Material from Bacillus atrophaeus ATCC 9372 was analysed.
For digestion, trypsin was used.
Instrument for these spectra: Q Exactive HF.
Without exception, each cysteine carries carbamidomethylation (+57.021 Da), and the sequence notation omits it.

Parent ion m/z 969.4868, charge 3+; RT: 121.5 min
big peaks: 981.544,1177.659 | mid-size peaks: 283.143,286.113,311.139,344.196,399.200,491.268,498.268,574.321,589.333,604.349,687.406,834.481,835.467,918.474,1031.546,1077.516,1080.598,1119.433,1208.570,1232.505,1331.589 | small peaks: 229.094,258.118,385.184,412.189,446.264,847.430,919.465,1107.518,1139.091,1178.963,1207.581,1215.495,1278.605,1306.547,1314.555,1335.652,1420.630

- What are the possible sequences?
  FYTEEGNYDLVGNNIPVFFIQDAIK
Conf.: 90%
Alternatives: none

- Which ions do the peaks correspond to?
  y4 446.264
y5 574.321
y6 687.406
y7 834.481
y8 981.544
y8++ 491.268
y9 1080.598
y10 1177.659
y10++ 589.333
b2 311.139
b3 412.189
b9 1119.433
b10 1232.505
b11 1331.589
b10-NH3 1215.495
b11-NH3 1314.555
a2 283.143
int. NN 229.094
int. PVF 344.196
int. VGNN 385.184
int. GNNI 399.200
int. PVFFI 604.349

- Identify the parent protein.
  Catalase (BATR1942_17545, A0ABM5M350), residues 140 to 164.

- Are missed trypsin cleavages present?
  Missed sites: 0.

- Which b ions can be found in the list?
  b2, b3, b9, b10 and b11.